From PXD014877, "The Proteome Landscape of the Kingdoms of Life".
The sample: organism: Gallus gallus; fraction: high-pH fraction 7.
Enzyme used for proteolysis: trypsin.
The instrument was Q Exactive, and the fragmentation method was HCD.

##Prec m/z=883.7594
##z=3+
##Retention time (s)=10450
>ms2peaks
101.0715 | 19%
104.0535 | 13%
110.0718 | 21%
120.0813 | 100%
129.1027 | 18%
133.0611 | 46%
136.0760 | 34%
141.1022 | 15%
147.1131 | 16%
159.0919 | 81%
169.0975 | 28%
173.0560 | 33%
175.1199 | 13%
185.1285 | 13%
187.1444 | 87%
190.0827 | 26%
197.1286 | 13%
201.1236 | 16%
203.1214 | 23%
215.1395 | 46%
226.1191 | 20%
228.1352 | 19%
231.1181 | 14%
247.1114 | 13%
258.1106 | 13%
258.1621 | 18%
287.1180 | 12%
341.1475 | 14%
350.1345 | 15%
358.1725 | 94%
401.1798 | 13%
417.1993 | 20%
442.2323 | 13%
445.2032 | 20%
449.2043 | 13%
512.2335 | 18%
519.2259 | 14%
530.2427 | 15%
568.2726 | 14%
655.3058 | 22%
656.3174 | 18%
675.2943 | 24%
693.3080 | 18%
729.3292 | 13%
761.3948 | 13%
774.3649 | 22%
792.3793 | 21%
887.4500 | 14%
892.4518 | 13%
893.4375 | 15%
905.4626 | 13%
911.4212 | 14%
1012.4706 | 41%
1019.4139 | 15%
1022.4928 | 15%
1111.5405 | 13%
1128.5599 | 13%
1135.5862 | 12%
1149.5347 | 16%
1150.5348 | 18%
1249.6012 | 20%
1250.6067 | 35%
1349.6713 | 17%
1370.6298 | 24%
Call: TIEDAYVLLNFGDSVTTDHISPAGN, 0.99
Mods: none
Chemical formula: C116H177N29O42
Theoretical neutral mass: 2648.2606 Da
Mass error: -1.6 ppm
Intensity explained: 64%
Bond coverage: 13 of 24
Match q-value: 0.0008
Organism: Gallus gallus
Peptide ends: one end was not made by the enzyme
Residues the ladder does not order: T1-I2, E3-A5, L9-F11, G12-S14, T17-I20, P22-A23
Peaks accounted for:
  110.0718 imm. H
  120.0813 imm. F
  133.0611 y1
  136.0760 imm. Y
  141.1022 PA-CO internal
  169.0975 PA internal
  173.0560 y2-NH3
  187.1444 a2
  190.0827 y2
  197.1286 b2-H2O
  201.1236 VT internal
  215.1395 b2
  226.1191 PAG internal
  228.1352 LN internal
  341.1475 y4-NH3
  350.1345 DAY internal
  358.1725 y4
  417.1993 VTTD internal
  445.2032 y5
  449.2043 DAYV internal
  512.2335 b5-H2O
  530.2427 b5
  675.2943 b6-H2O
  693.3080 b6
  774.3649 b7-H2O
  792.3793 b7
  887.4500 b8-H2O
  905.4626 b8
  911.4212 y9
  1012.4706 y10
  1111.5405 y11
  1250.6067 b24-NH3++
  1370.6298 y14